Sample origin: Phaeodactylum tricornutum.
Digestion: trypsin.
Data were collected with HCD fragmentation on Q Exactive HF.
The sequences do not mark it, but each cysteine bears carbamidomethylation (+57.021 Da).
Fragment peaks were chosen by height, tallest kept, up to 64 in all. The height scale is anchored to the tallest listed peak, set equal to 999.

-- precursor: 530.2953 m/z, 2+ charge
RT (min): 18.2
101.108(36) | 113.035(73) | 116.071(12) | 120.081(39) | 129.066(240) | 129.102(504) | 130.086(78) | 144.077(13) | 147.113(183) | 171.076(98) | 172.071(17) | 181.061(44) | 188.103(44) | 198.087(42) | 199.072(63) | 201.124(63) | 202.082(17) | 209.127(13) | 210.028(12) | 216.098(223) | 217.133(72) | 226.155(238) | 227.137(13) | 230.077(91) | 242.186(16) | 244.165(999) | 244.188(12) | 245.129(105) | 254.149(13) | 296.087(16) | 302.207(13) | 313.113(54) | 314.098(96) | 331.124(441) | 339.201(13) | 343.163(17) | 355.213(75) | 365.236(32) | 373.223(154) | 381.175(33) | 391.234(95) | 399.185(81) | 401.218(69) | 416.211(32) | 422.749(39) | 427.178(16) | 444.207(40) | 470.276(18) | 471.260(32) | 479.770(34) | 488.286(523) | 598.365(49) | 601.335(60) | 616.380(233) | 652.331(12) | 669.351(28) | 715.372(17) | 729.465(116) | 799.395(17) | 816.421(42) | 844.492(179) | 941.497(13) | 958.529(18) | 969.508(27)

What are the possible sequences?
TNDIKPFPK
Match confidence: 99%

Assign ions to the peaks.
147.113  y1
244.165  y2
391.234  y3
488.286  y4
616.380  y5
729.465  y6
365.236  y6^2
844.492  y7
422.749  y7^2
958.529  y8
479.770  y8^2
216.098  b2
331.124  b3
444.207  b4
669.351  b6
816.421  b7
129.102  y1-H2O
130.086  y1-NH3
226.155  y2-H2O
227.137  y2-NH3
373.223  y3-H2O
470.276  y4-H2O
471.260  y4-NH3
198.087  b2-H2O
199.072  b2-NH3
313.113  b3-H2O
314.098  b3-NH3
427.178  b4-NH3
652.331  b6-NH3
799.395  b7-NH3
188.103  a2
416.211  a4
202.082  ND-CO internal
217.133  PF-CO internal
230.077  ND internal
242.186  IK internal
245.129  PF internal
343.163  NDI internal
101.108  imm(K)
120.081  imm(F)

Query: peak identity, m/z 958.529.
mz=958.529; ion=y8; description=the last 8 residues (NDIKPFPK), charge 1+